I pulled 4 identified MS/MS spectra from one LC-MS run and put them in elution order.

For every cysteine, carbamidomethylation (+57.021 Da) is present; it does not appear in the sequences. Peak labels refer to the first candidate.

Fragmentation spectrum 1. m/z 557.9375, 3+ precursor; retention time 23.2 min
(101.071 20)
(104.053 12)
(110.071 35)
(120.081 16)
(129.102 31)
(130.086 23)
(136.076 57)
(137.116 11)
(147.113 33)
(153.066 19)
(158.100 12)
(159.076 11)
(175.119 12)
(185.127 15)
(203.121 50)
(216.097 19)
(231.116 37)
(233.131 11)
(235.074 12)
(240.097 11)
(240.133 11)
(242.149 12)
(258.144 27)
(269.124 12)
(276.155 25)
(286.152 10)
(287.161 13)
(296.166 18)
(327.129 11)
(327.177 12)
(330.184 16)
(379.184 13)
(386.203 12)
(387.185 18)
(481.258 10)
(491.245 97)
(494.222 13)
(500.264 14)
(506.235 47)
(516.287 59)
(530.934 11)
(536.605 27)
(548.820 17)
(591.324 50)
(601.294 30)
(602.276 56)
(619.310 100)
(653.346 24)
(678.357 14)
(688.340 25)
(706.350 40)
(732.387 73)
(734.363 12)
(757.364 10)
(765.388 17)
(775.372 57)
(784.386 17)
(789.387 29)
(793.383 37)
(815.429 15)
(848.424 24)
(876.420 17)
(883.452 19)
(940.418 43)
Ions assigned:
y1	147.113
y2	276.155
y4	491.245
y6	732.387
b2	286.152
b4	506.235
b6	706.350
b7	793.383
b8	940.418
y1-H2O	129.102
y1-NH3	130.086
y2-H2O	258.144
y3-H2O	386.203
y3-NH3	387.185
y5-H2O	601.294
y5-NH3	602.276
y7-CH4SO	815.429
b2-NH3	269.124
b6-H2O	688.340
b7-H2O	775.372
b8-CH4SO	876.420
a6	678.357
a7	765.388
precursor-CH4SO^3	536.605
internal QS	216.097
internal SM[Oxidation]	235.074
internal IQ	242.149
immonium Q	101.071
immonium M	104.053
immonium Y	136.076
Matches:
1. ERYGISSM[Oxidation]IQSQEK 0.99
Explained intensity: 55%
Organism: Homo sapiens
Precursor neutral mass: 1670.791 Da

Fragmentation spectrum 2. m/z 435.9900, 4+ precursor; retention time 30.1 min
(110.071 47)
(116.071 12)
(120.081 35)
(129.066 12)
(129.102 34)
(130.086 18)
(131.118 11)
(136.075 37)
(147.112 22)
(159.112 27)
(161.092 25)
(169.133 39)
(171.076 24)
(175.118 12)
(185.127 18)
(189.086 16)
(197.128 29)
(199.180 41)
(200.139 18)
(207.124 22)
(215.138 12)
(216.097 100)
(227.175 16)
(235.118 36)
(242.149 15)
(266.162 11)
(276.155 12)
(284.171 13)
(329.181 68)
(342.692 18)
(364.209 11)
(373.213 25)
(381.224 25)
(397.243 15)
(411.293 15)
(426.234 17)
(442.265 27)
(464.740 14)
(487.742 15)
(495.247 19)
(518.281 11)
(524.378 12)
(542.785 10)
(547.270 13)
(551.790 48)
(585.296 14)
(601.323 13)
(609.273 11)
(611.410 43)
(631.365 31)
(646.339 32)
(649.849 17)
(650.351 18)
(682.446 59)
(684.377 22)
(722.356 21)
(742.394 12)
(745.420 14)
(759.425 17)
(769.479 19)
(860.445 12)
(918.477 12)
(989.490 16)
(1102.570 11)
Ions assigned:
y1	147.112
y2	284.171
y3	381.224
y4	518.281
y6	745.420
y6^2	373.213
y7	860.445
y8	989.490
y8^2	495.247
y9	1102.570
y9^2	551.790
y10^2	601.323
y11^2	649.849
b2	216.097
b3	329.181
b4	442.265
y1-H2O	129.102
y1-NH3	130.086
y2-H2O	266.162
y9-H2O^2	542.785
immonium H	110.071
y11^2 isotope	650.351
Matches:
1. TNIIPVIEDARHPHK via the M+1 peak 0.90
Explained intensity: 40%
Organism: Homo sapiens
Precursor neutral mass: 1739.931 Da (M+1 peak)

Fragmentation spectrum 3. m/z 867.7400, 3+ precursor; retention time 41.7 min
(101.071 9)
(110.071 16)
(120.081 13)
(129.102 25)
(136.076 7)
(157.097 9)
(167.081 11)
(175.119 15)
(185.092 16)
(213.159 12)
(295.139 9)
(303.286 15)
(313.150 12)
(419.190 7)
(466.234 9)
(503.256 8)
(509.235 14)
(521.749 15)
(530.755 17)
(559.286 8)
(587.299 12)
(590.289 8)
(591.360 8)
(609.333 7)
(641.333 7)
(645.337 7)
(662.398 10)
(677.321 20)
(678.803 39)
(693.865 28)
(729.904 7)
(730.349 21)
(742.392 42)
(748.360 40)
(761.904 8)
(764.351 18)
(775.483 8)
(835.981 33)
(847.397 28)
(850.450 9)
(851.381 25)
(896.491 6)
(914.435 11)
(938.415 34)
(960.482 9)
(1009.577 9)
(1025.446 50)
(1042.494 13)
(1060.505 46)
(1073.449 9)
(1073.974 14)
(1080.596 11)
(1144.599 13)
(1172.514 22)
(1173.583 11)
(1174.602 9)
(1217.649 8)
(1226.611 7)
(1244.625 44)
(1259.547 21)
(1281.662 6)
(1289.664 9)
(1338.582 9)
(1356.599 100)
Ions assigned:
y1	175.119
y5	503.256
y6	590.289
y8	764.351
y9	851.381
y10	938.415
y11	1025.446
y12	1172.514
y13	1259.547
y14	1356.599
y14^2	678.803
b4	509.235
b6	677.321
b7	748.360
b10	1060.505
b10^2	530.755
b11	1173.583
b11^2	587.299
b12	1244.625
y14-H2O	1338.582
b7-H2O	730.349
b9-H2O	914.435
b10-H2O	1042.494
b10-H2O^2	521.749
b12-H2O	1226.611
internal PS-CO	157.097
internal PS-H2O	167.081
internal PS	185.092
internal PSQ-H2O	295.139
internal PSQ	313.150
internal PSFS	419.190
immonium Q	101.071
immonium H	110.071
immonium F	120.081
Matches:
1. EELHPAAPSQLAPSFSSSSSSSSGPR via the M+1 peak 0.90
Explained intensity: 65%
Organism: Homo sapiens
Precursor neutral mass: 2600.198 Da (M+1 peak)

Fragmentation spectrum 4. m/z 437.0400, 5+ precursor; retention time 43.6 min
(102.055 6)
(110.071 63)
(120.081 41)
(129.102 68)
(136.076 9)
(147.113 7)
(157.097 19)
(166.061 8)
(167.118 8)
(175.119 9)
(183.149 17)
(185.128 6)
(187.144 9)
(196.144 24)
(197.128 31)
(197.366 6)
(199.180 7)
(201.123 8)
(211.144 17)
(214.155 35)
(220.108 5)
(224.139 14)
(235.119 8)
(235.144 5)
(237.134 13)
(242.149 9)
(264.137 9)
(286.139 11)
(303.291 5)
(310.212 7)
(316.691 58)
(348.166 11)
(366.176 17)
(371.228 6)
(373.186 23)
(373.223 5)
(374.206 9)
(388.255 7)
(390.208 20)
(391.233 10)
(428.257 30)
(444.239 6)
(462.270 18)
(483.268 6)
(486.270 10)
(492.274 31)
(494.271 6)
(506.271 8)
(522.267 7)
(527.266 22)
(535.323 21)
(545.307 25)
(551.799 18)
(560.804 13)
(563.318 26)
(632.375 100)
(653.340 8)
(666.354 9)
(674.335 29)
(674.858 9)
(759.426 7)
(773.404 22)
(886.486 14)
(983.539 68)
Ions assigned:
y1	175.119
y3	390.208
y4	527.266
y4^2	264.137
y5	674.335
y6	773.404
y7	886.486
y8	983.539
y8^2	492.274
y9^2	560.804
y9^3	374.206
y11^2	674.858
y12^3	483.268
b3	391.233
b4	462.270
b5	563.318
y3-NH3	373.186
y9-H2O^2	551.799
b3-H2O	373.223
b5-H2O	545.307
a5	535.323
internal GV-CO	129.102
internal GV	157.097
internal PL-CO	183.149
internal PL	211.144
internal HP	235.119
internal VH	237.134
internal GVE	286.139
internal PLV	310.212
internal EVH-H2O	348.166
internal EVH	366.176
internal TLGV	371.228
immonium E	102.055
immonium H	110.071
immonium F	120.081
immonium Y	136.076
Matches:
1. KYVATLGVEVHPLVFHTNR via the M+1 peak 0.90
Explained intensity: 62%
Organism: Homo sapiens
Precursor neutral mass: 2180.164 Da (M+1 peak)

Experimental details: Taxon: Homo sapiens. HEK293 cells lysed in guanidine hydrochloride or RIPA buffer, digested, methyl-arginine peptides immunoenriched (including monomethyl-arginine), fractionated into 14 fractions; SILAC for knockdown/inhibitor experiments; nano-UPLC on Q Exactive. The sample: strain: HEK293; material: cells; extract: total proteome; method: SILAC labelling; fraction: 14. enzyme=trypsin. Fragment ions were generated by HCD.